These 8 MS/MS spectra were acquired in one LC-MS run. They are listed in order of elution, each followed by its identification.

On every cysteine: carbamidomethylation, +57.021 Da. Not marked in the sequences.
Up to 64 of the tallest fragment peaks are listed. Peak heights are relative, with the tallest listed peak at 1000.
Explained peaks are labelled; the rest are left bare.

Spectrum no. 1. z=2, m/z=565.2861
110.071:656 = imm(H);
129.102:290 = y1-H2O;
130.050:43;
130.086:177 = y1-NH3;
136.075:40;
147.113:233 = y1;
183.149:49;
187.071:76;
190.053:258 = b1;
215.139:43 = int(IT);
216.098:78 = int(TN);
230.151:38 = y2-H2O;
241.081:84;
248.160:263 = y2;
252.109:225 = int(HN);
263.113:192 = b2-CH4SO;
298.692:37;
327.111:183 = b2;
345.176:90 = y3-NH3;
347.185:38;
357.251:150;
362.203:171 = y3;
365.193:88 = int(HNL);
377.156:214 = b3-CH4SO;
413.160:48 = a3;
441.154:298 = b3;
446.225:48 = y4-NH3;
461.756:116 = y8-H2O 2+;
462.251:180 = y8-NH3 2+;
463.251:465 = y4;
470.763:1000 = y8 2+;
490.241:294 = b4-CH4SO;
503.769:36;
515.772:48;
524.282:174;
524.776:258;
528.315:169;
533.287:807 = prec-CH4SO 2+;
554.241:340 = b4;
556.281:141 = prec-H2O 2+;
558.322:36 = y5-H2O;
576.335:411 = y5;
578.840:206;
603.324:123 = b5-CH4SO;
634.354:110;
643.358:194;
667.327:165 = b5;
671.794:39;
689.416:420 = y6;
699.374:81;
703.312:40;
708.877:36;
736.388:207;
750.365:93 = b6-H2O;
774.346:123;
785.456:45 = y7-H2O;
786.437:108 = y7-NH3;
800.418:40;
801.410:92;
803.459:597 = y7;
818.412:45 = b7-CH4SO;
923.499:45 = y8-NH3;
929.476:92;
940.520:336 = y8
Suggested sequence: [Acetyl]-M[Oxidation]HNLITNTK
ID confidence: secure

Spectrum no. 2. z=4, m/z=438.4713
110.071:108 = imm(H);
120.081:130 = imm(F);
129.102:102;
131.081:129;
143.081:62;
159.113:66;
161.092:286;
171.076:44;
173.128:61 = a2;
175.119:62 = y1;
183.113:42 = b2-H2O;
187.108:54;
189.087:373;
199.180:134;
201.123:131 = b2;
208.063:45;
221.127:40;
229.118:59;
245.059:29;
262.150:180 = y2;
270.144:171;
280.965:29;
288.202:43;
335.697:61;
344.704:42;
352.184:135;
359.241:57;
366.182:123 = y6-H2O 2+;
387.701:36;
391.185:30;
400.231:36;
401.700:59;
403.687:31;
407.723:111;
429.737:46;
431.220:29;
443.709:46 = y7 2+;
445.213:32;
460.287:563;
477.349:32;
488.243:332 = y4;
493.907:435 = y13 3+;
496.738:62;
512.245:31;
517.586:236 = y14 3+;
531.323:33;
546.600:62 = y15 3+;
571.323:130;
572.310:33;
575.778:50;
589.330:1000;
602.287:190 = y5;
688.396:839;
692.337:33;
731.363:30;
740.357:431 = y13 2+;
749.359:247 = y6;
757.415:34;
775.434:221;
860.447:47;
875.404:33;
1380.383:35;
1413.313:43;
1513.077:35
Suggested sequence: LSAPGREPGHFNPESR
ID confidence: secure
Probably co-isolated: TSVETALR, 2+, precursor 438.74. Ions: b2 = 189.09, y2 = 288.20, y3 = 359.24, y4 = 460.29, y5 = 589.33, y6 = 688.40, y7 = 775.43

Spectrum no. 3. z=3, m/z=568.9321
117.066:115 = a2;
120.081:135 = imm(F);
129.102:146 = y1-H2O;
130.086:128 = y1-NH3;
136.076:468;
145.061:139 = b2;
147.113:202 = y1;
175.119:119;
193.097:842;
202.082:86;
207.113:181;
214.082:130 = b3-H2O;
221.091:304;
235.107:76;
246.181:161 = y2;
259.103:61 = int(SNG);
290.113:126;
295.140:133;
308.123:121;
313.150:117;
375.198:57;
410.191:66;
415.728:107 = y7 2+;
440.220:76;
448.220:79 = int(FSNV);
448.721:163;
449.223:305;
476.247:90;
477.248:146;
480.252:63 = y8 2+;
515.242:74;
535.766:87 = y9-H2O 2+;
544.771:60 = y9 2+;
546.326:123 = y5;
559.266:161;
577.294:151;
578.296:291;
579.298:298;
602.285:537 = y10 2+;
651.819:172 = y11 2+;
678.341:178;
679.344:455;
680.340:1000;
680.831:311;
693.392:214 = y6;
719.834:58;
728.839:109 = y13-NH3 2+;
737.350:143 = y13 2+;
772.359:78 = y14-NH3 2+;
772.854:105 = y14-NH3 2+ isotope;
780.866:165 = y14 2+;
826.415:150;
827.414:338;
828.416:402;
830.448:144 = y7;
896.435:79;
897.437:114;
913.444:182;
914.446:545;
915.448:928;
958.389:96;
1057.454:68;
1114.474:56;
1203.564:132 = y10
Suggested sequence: GSSNGVDQ[Deamidated]EHFSNVVK
ID confidence: secure

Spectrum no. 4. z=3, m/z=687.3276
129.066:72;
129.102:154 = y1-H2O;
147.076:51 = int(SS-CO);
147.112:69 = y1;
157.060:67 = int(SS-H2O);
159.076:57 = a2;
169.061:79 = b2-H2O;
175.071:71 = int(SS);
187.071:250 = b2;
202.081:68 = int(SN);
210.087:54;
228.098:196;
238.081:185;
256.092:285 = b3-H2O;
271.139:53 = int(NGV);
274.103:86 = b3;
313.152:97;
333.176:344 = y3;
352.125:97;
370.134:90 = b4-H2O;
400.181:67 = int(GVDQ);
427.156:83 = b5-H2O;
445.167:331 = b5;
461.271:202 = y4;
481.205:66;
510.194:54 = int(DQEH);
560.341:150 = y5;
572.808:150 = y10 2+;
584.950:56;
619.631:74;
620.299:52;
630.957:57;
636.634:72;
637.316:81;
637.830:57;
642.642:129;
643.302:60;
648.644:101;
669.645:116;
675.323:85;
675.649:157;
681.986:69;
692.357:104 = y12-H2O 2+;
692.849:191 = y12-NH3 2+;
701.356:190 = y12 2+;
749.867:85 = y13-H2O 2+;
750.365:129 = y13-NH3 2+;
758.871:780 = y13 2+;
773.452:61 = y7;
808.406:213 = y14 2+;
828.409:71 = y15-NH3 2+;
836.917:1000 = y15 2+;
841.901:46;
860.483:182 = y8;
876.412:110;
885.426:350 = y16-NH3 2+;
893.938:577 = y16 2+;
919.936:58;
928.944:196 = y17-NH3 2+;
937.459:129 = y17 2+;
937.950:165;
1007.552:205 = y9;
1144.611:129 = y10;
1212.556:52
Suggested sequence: [Acetyl]-GSSNGVDQEHFSNVVKGEK
ID confidence: secure

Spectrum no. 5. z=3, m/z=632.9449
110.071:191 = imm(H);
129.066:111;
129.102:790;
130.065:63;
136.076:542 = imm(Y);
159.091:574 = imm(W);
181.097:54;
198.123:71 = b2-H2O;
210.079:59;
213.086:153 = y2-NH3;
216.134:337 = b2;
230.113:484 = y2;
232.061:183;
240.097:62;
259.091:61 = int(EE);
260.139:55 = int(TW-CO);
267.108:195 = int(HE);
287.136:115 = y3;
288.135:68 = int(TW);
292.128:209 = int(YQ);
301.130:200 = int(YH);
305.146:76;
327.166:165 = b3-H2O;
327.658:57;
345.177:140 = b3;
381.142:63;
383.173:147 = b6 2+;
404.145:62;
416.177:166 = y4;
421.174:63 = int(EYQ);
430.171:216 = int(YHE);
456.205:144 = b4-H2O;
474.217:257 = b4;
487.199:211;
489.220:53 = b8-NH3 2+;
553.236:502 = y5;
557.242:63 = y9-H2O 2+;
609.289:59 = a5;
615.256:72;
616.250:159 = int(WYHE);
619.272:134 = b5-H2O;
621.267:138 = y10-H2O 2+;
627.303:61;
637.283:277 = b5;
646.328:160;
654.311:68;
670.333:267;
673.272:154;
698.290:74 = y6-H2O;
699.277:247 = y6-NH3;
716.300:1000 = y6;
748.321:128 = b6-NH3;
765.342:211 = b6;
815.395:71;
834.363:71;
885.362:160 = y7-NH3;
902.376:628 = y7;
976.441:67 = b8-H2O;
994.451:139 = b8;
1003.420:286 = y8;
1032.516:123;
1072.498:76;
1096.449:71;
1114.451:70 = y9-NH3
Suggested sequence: SKEEYQQTWYHEGPN isolated at M+1
ID confidence: probable

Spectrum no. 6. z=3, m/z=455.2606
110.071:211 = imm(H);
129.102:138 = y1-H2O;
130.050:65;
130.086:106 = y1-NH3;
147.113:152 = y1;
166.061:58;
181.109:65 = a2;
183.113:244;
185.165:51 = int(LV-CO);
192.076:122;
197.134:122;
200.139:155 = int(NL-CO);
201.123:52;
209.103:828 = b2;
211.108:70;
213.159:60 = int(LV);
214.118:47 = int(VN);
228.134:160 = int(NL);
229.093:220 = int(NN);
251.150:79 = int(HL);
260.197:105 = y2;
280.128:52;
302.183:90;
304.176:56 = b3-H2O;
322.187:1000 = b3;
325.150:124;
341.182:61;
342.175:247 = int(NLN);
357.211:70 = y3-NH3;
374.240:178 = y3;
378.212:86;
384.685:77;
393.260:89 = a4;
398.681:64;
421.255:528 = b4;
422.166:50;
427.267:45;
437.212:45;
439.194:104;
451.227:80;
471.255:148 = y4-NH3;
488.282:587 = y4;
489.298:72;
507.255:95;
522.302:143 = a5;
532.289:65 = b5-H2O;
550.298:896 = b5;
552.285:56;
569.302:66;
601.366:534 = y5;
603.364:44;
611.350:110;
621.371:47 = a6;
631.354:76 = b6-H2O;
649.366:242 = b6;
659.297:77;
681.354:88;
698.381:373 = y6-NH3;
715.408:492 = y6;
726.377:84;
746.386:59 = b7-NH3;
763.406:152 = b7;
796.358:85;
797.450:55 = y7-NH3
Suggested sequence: AHLVEVNLNNIK
ID confidence: secure

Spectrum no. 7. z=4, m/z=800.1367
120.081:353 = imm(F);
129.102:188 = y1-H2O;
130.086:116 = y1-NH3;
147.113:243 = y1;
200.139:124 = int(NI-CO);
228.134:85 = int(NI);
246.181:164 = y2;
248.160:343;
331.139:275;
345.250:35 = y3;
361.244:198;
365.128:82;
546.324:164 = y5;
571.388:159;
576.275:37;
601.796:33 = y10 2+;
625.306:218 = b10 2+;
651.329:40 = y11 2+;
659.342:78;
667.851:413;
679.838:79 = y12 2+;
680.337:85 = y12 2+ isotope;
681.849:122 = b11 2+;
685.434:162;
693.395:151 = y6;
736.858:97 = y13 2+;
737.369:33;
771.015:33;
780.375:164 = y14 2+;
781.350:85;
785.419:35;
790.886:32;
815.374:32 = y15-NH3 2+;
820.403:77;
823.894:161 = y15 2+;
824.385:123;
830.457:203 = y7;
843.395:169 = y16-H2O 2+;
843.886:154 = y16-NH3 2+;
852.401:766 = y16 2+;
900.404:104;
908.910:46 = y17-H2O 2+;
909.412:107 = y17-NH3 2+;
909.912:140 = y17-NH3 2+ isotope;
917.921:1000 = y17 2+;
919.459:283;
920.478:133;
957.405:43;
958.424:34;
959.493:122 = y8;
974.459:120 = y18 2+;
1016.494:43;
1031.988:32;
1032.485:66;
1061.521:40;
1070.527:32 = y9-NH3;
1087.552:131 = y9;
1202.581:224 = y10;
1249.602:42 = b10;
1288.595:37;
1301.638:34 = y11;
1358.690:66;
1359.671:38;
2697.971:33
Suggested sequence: [Carbamyl]-NLITNTKFCNIMGSSNGVDQEHFSNVVK isolated at M+1
ID confidence: probable

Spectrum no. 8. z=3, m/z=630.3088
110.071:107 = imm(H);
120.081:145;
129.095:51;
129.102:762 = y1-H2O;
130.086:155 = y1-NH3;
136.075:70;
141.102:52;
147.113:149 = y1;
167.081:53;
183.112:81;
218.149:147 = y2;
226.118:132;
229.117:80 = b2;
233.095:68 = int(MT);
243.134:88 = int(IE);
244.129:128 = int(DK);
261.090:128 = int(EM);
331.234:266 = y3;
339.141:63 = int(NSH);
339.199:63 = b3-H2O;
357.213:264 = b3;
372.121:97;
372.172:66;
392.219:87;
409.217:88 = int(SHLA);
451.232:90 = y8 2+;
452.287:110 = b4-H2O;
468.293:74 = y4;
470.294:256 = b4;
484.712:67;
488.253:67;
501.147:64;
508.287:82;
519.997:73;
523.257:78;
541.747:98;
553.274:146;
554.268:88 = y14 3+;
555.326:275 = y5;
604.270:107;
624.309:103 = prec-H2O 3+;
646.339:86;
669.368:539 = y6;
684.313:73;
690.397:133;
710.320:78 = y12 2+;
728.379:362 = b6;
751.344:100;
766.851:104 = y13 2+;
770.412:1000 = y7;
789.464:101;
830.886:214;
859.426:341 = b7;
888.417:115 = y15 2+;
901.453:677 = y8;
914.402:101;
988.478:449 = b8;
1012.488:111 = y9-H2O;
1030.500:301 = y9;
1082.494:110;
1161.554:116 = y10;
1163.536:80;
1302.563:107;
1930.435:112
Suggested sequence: LDKIEEMEMTNSHLAK
ID confidence: secure

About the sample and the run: Material from Homo sapiens was analysed. Peptides were fragmented with HCD.